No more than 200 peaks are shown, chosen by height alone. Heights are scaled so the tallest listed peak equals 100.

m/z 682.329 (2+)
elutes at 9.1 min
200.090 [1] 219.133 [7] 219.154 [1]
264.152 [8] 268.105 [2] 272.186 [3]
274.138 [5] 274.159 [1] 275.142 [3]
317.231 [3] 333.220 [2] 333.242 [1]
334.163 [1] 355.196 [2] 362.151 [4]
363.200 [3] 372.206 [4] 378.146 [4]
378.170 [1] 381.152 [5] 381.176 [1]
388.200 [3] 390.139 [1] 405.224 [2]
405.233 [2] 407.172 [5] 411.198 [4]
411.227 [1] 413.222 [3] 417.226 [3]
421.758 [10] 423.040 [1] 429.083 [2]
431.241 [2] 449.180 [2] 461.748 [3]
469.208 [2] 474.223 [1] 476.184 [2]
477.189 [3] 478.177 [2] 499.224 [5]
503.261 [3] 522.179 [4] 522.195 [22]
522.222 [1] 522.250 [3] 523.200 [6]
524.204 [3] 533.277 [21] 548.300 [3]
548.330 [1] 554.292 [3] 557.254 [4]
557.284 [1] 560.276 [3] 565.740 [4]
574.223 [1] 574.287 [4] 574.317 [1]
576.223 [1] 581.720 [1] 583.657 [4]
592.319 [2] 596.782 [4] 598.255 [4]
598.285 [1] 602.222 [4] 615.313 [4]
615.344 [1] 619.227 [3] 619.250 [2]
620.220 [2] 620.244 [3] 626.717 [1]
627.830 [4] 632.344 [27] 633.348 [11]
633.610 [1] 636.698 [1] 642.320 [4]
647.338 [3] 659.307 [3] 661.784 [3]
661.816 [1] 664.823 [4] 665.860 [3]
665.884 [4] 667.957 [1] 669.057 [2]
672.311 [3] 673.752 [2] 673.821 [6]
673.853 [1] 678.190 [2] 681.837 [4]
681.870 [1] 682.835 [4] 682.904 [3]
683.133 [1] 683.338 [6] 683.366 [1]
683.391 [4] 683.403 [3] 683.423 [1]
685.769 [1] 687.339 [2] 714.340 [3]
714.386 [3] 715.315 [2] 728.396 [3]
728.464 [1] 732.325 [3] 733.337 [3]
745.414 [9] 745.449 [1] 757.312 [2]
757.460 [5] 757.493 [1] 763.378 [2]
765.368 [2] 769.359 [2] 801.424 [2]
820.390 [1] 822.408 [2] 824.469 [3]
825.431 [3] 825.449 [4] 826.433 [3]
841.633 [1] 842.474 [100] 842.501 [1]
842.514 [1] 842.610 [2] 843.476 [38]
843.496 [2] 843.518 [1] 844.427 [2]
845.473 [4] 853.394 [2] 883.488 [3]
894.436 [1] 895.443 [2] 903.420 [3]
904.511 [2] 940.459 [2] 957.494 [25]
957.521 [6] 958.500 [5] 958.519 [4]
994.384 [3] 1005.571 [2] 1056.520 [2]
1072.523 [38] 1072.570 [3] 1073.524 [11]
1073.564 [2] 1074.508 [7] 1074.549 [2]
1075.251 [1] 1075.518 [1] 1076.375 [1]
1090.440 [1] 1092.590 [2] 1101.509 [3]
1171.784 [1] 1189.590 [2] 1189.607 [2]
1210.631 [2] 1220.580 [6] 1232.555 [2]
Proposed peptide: [Carbamidomethyl]-SFDDPIVQTER [0.70]
Fragment matches: 413.222 y7-NH3++, 522.179 b4, 533.277 y4, 615.313 y5-NH3, 619.227 b5, 632.344 y5, 633.348 y5 isotope, 673.821 parent-NH3++, 728.396 y6-NH3, 732.325 b6, 745.414 y6, 824.469 y7-H2O, 825.449 y7-NH3, 842.474 y7, 940.459 y8-NH3, 957.494 y8, 958.500 y8 isotope, 1072.523 y9, 1073.524 y9 isotope

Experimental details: The origin of the sample is Mus musculus. Conditions of this sample: method: nanoLC-MS/MS, timsTOF Pro. Digestion was done with trypsin.